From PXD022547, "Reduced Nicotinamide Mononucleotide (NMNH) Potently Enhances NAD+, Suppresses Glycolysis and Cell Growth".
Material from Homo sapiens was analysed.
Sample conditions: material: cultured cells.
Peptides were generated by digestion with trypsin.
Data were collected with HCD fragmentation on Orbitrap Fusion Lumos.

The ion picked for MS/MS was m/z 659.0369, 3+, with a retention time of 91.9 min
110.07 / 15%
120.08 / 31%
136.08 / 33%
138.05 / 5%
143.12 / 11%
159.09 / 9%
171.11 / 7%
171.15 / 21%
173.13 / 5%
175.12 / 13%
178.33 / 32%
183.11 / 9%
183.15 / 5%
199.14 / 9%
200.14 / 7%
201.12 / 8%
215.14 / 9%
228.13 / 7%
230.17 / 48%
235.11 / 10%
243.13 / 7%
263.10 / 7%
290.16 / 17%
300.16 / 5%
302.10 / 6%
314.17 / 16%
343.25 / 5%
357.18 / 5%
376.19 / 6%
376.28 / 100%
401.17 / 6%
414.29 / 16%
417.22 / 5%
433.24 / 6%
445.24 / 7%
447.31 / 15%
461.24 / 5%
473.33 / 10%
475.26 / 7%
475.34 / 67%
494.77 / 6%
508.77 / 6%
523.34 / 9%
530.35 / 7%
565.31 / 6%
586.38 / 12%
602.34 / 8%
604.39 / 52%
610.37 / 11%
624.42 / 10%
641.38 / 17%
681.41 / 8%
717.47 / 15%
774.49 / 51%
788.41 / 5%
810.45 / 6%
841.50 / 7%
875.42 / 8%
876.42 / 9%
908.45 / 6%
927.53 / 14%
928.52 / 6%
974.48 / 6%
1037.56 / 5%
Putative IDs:
1) VVDFIDEGVNIGLEVK[+229.1629] | confident
Mods: a TMT 6/10/11-plex tag on K16
Elemental formula: C87[13C]4H148N19[15N]O28
Bond coverage: 10 of 15
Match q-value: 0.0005
Species: Homo sapiens
Annotation:
- imm(F), 120.08
- internal IG-28, 143.12
- internal IG, 171.11
- a(2), 171.15
- b(2), 199.14
- internal NI-28, 200.14
- internal LE-28, 215.14
- internal NI, 228.13
- intact tag, 230.17
- internal DF-28, 235.11
- internal LE, 243.13
- internal DF, 263.10
- internal GLE, 300.16
- internal DEG, 302.10
- b(3), 314.17
- internal DFI, 376.19
- y(1), 376.28
- internal DEGV, 401.17
- a(4), 433.24
- b(4), 461.24
- internal VDFI, 475.26
- y(2), 475.34
- y(3)-18, 586.38
- y(3), 604.39
- y(4), 717.47
- y(5), 774.49
- b(8), 875.42
- b(8) iso1, 876.42
- b(9), 974.48